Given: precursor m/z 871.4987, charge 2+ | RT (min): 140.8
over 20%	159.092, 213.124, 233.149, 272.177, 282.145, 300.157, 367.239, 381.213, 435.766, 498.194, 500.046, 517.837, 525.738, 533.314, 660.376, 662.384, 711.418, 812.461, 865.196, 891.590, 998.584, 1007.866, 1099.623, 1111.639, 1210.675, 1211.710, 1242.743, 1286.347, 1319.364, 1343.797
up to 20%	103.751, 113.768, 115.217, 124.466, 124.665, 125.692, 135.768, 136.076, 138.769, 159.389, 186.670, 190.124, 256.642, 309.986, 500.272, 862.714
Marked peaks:
ion	m/z
y2 +TL	233.149
y10	1242.743
b2 +[+42.0106]-AV	213.124
b3 +S	300.157
b5 +VT	500.272
b11	1210.675
b3-H2O	282.145
b4-H2O	381.213
internal-PIRDTK	711.418
immonium W	159.092
Best candidate: [+42.0106]-AVSVTPIRDTKWLTL
Confidence: 90%
PTMs: acetylation on the N-terminus
Calculated monoisotopic mass: 1740.9774 Da
Error: +3.1 ppm
Explained intensity: 40%
Bonds covered: 5 of 14
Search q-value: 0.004
From protein: Muscleblind-like protein 1 (MBNL1, Q9NR56)
Neutral mass: 1740.983 Da
Order not shown by the fragments: A1-V2, V4-T5, P6-K11, W12-L13, T14-L15

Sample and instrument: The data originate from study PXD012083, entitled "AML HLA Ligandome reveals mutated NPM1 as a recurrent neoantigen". The sample was taken from Homo sapiens. Recorded for this sample: material: peripheral blood mononuclear cells; clinical group: acute myeloid leukemia; extract: HLA-bound peptides (immunoprecipitation). These are peptides measured without any protease digest. Ion dissociation was performed by HCD.